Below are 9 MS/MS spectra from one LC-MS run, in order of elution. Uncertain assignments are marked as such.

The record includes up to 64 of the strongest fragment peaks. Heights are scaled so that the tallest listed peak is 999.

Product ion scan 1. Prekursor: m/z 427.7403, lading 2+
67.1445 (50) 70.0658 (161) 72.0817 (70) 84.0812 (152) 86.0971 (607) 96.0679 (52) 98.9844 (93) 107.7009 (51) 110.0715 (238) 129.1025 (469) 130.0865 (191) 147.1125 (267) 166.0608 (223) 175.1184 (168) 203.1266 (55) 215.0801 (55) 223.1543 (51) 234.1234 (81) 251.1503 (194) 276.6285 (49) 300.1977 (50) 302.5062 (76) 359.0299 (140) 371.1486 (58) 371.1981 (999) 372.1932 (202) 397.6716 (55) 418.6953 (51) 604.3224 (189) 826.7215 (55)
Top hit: unknown
Observed mass: 853.466 Da

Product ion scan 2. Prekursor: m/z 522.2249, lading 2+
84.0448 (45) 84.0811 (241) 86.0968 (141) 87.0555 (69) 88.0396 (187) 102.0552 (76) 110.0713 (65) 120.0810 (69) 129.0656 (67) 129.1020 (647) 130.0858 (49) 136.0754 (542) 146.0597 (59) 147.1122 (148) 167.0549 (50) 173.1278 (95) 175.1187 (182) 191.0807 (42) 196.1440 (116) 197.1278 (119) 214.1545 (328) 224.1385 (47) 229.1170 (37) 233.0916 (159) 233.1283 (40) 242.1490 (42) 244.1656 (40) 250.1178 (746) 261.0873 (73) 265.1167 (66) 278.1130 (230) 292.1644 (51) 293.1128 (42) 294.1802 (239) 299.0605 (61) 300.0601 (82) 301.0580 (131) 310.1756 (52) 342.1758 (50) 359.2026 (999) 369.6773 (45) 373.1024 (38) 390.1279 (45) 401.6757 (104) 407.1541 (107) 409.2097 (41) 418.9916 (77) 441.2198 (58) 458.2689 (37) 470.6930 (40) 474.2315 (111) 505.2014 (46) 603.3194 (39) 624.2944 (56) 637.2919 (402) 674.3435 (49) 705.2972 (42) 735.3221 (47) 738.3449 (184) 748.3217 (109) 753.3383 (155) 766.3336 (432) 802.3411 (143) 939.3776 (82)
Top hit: unassigned
Observed mass: 1042.435 Da

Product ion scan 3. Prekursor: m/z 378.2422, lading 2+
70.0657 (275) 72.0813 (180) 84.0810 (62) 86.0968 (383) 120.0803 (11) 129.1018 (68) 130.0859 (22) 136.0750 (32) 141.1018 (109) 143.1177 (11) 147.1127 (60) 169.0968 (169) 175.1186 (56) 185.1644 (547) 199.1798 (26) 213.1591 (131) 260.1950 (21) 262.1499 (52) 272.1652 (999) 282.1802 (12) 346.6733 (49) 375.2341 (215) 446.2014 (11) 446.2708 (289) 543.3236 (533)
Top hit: LVPAISR
Confidence: 0.90
Close rivals: none in contention
Mass error: -0.4 ppm | Protein's organism: Nasonia vitripennis | Observed mass: 754.470 Da | Order taken from the database: L1-V2
Matched peaks: imm. P at 70.0657, imm. V at 72.0813, imm. L/I at 86.0968, internal PA-CO at 141.1018, internal PA at 169.0968, y1+ at 175.1186, a2+ at 185.1644, b2+ at 213.1591, y2+ at 262.1499, y5++ at 272.1652, internal PAI at 282.1802, y3+ at 375.2341, y4+ at 446.2708, y5+ at 543.3236

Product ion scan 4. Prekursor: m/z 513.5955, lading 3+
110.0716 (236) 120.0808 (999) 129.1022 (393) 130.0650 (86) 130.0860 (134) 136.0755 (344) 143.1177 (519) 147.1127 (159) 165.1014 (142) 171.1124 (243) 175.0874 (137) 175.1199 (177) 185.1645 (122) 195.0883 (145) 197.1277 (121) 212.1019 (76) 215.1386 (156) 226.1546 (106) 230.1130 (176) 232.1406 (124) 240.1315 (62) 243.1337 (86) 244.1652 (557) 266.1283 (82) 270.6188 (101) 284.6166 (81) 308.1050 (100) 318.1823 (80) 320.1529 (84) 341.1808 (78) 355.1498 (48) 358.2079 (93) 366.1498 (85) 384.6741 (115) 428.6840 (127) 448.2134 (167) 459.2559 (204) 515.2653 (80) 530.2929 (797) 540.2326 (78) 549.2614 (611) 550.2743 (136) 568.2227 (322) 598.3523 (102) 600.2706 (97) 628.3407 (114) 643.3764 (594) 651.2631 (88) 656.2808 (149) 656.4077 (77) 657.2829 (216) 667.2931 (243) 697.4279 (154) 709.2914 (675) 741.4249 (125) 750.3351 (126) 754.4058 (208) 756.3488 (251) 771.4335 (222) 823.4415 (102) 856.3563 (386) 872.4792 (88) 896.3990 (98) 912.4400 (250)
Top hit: unidentified
Observed mass: 1537.765 Da

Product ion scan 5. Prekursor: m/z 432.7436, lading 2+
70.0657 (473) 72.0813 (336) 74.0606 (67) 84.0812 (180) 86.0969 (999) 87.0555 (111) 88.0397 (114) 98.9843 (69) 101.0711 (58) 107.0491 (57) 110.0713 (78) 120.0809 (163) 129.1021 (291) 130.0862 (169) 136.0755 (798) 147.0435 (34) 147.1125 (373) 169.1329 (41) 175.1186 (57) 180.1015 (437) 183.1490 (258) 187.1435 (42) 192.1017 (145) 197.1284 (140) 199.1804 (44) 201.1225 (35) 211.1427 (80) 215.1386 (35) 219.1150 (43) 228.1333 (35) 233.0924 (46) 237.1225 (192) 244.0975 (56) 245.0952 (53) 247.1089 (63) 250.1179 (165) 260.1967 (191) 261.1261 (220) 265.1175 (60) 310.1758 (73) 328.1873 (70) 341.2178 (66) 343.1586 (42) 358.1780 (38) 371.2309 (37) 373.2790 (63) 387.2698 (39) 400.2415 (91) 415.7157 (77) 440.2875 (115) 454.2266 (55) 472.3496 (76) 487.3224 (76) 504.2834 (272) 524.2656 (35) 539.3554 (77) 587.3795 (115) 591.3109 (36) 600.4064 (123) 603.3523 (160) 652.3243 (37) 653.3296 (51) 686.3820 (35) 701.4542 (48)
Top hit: NYDVLLK
Confidence: 0.85
Close rivals: none in contention
Mass error: -3.0 ppm | Observed mass: 863.473 Da | Order taken from the database: N1-Y2
Matched peaks: imm. V at 72.0813, imm. K-NH3 at 84.0812, imm. L/I at 86.0969, a1+ at 87.0555, imm. D at 88.0397, y1-H2O+ at 129.1021, y1-NH3+ at 130.0862, imm. Y at 136.0755, y1+ at 147.1125, a2+ at 250.1179, y2+ at 260.1967, internal DVL at 328.1873, y3+ at 373.2790, y4+ at 472.3496, y5+ at 587.3795

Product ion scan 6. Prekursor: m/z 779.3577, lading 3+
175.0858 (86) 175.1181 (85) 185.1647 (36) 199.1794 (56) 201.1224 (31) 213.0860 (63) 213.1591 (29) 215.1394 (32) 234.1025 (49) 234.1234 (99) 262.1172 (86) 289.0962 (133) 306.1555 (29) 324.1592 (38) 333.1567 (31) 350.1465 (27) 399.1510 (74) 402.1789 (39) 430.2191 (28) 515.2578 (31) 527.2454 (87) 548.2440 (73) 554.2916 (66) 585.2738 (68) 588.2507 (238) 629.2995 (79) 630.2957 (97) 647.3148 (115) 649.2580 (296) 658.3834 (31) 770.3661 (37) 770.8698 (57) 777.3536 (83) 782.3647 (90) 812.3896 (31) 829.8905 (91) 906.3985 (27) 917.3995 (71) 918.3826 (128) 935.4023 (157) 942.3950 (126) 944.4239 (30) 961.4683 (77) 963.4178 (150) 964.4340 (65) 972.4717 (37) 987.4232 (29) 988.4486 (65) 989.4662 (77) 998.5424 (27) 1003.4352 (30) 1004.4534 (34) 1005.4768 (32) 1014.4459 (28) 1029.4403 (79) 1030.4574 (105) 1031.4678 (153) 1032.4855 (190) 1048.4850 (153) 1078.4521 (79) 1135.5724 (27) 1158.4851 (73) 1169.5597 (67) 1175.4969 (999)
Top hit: unassigned
Observed mass: 2335.051 Da

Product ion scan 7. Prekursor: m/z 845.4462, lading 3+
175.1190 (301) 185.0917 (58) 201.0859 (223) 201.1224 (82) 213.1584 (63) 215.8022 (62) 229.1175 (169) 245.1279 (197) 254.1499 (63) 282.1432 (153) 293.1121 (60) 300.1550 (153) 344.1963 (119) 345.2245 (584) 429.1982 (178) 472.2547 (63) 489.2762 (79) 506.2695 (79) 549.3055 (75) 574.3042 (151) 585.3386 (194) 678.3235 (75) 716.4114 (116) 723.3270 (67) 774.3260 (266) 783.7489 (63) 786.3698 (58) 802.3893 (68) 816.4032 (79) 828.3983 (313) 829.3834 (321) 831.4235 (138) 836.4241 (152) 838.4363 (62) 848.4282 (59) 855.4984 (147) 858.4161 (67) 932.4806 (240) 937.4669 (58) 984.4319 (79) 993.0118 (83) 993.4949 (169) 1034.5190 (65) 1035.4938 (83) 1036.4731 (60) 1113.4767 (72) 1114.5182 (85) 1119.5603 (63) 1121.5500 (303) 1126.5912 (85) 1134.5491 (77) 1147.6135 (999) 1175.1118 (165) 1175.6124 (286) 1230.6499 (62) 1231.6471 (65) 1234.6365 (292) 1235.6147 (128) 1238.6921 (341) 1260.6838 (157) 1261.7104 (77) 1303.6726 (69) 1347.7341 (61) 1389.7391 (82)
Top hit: none found
Observed mass: 2533.317 Da
Part of the spectrum fits: EAVELPLTHFELYK (2+, m/z 844.95): b2+ at 201.0859, b3+ at 300.1550, b4+ at 429.1982, y6+ at 836.4241, y9+ at 1147.6135, y11+ at 1389.7391

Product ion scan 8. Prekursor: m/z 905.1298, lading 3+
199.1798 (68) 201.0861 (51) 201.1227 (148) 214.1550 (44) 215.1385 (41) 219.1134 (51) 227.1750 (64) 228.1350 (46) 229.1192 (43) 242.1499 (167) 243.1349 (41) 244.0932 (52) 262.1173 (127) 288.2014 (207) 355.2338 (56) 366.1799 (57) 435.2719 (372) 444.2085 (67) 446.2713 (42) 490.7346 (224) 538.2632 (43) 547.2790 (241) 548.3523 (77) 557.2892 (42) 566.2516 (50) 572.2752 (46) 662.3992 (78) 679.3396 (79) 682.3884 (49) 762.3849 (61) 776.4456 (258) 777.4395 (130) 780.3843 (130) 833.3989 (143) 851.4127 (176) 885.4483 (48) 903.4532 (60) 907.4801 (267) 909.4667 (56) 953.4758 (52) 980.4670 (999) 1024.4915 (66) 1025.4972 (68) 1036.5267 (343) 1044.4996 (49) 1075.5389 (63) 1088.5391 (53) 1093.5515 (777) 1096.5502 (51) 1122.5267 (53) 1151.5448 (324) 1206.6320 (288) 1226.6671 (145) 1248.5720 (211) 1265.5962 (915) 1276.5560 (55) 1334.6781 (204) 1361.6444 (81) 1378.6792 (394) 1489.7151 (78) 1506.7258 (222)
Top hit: not identified
Observed mass: 2712.368 Da

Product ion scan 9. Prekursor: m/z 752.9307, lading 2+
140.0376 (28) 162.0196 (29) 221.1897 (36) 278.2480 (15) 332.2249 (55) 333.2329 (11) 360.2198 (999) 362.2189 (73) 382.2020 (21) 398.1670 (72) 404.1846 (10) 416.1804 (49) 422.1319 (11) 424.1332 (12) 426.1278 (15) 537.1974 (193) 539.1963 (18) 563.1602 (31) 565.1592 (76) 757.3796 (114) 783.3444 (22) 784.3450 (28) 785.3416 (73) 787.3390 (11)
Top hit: none found
Observed mass: 1503.847 Da

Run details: This one is from Nasonia vitripennis. Proteomic profiling of heads, legs and testes of Nasonia vitripennis males across four successive pupal stages (white, red-eyed white, bicolor, black nymph), with a focus on testis differentiation. Each tissue and stage was sampled as three independent pools of 64 wasps. The digestion used trypsin. MS instrument: Q Exactive HF.